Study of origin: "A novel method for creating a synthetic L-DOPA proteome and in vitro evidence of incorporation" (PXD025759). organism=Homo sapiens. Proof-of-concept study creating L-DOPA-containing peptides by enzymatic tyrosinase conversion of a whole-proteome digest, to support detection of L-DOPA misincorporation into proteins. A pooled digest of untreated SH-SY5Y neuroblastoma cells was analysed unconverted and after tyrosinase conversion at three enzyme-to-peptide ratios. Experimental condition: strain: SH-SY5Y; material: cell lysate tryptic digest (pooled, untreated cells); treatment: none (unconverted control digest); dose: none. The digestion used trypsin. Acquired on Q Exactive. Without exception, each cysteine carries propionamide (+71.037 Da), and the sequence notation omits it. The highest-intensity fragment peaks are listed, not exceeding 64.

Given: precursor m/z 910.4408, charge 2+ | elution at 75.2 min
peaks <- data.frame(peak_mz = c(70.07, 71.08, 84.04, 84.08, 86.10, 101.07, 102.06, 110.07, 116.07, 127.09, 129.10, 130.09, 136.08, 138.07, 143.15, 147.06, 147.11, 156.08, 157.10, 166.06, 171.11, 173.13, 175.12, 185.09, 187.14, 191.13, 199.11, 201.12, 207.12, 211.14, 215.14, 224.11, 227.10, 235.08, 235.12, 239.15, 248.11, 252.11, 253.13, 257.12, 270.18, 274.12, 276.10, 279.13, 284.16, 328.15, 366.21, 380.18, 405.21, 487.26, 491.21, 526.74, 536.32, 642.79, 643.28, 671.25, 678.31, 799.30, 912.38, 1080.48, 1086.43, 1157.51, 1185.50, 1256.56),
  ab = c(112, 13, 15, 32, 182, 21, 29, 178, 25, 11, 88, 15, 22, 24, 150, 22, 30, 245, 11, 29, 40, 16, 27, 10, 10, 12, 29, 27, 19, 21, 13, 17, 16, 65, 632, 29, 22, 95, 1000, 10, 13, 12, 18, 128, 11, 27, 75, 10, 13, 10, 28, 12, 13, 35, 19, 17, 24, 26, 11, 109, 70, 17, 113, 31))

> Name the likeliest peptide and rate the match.
* TCEEHQLCVVAVLPH (0.99)

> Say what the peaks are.
ion	m/z
immonium P	70.07
immonium E-H2O	84.04
immonium L/I	86.10
immonium Q	101.07
immonium E	102.06
immonium H	110.07
y1-H2O	138.07
y1	156.08
int. VA	171.11
int. LP	211.14
y2-H2O	235.12
a2	248.11
y2	253.13
int. VVA	270.18
b2	276.10
y3	366.21
y5	536.32
b10^2+	642.79
b5	671.25
b11^2+	678.31
b6	799.30
b7	912.38
b8	1086.43
a9	1157.51
b9	1185.50

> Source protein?
Protein disulfide-isomerase A6 (PDIA6, Q15084), residues 290 to 304.